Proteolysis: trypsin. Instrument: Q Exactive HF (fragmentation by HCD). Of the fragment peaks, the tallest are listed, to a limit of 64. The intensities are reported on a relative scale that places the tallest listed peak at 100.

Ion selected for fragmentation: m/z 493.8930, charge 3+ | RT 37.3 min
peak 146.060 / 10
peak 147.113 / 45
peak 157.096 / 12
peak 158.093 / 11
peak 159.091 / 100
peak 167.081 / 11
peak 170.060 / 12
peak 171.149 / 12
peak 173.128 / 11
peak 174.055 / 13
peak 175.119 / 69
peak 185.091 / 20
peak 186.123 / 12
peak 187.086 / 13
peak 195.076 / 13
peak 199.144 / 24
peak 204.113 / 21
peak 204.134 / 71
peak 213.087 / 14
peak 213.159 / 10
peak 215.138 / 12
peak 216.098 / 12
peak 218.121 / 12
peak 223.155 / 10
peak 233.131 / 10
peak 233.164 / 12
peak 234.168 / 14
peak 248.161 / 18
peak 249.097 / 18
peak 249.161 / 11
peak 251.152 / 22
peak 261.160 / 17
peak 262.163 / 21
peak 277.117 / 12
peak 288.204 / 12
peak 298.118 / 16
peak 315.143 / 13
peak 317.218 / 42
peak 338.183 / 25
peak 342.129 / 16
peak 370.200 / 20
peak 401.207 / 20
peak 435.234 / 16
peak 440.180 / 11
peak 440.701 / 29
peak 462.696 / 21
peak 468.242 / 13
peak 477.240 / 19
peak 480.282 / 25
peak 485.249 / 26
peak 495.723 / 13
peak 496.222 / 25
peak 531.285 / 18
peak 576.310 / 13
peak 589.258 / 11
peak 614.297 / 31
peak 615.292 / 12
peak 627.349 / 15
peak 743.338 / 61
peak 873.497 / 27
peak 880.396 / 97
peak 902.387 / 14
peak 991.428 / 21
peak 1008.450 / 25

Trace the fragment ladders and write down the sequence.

Charge 3+ and m/z 493.8930 put the neutral mass of the precursor at 1478.657 Da.

y series, reading in from the C-terminus, initial value water plus a proton (19.018):
y1 175.119: +156.101 = R
y2 338.183: +163.064 = Y
y3 485.249: +147.066 = F
y4 614.297: +129.048 = E
y5 743.338: +129.041 = E
y6 880.396: +137.058 = H
y7 1008.450: +128.054 = Q
Going from the last y ion to the whole peptide (MH+): 471.21 = a gap that this step does not resolve

These singly charged ions give only part of the sequence: {471.21}QHEEFYR.

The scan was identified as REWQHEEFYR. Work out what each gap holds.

471.21 Da is REW, whose residues add up to 471.223.
Peptide mass: 1478.669 Da (calculated).

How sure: 90%
Annotation:
| m/z | ion |
|---|---|
| 158.093 | y1-NH3 |
| 159.091 | Imm-W |
| 175.119 | y1 |
| 338.183 | y2 |
| 440.180 | int EFY |
| 440.701 | y6²⁺ |
| 485.249 | y3 |
| 495.723 | y7-H2O²⁺ |
| 496.222 | y7-NH3²⁺ |
| 589.258 | y8-NH3²⁺ |
| 614.297 | y4 |
| 743.338 | y5 |
| 880.396 | y6 |
| 991.428 | y7-NH3 |
| 1008.450 | y7 |